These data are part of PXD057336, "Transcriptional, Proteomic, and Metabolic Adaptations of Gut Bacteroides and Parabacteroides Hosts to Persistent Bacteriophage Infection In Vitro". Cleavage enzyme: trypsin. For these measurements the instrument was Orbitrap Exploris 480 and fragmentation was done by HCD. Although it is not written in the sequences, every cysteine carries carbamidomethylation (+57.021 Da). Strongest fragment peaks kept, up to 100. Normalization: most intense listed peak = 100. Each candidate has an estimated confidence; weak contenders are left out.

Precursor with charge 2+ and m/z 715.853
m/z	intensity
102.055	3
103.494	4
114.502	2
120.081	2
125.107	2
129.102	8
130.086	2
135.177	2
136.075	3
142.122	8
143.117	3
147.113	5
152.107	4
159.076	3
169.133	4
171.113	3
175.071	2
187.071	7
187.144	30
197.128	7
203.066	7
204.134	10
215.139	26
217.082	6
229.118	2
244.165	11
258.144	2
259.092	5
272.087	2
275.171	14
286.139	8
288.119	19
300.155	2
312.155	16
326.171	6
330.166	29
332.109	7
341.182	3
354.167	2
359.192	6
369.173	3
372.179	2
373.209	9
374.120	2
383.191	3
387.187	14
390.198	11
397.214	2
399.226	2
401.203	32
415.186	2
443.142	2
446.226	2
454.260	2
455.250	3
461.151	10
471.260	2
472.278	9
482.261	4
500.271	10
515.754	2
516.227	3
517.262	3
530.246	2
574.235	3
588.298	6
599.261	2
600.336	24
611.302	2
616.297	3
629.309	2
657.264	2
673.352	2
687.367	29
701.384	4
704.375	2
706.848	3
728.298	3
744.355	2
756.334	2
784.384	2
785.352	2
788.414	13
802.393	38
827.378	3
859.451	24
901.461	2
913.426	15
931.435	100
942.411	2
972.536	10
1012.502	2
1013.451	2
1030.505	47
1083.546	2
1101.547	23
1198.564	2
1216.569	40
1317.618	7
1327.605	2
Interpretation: LTDAVEDSPLDAGK
Conf.: firm
Chemical formula: C60H99N15O25
Share of listed intensity explained: 76%
Order taken from the database: P9-L10
Ion assignments:
102.055 imm(E)
129.102 y1-H2O
130.086 y1-NH3
143.117 int AV-CO
147.113 y1
159.076 int DA-CO
171.113 int AV
187.071 int DA
187.144 a2
197.128 b2-H2O
204.134 y2
215.139 b2
217.082 int TD
229.118 int VE
258.144 y3-NH3
275.171 y3
286.139 int DAV
288.119 int TDA
300.155 int AVE
312.155 b3-H2O
326.171 int PLD
330.166 b3
373.209 a4
383.191 b4-H2O
387.187 int TDAV
390.198 y4
401.203 b4
472.278 a5
482.261 b5-H2O
500.271 b5
515.754 y10²⁺
600.336 y6
611.302 b6-H2O
629.309 b6
687.367 y7
706.848 parent-H2O²⁺
784.384 y8-H2O
802.393 y8
913.426 y9-H2O
931.435 y9
1012.502 y10-H2O
1030.505 y10
1101.547 y11
1198.564 y12-H2O
1216.569 y12
1317.618 y13
Likely also present: SDEEIASLAASDPK/2 at m/z 716.84, with b2 203.066, y2 244.165, b3 332.109, y3 359.192, y4 446.226, b4 461.151, y5 517.262, b5 574.235, y6 588.298, y7 701.384, y8 788.414, y9 859.451, y10 972.536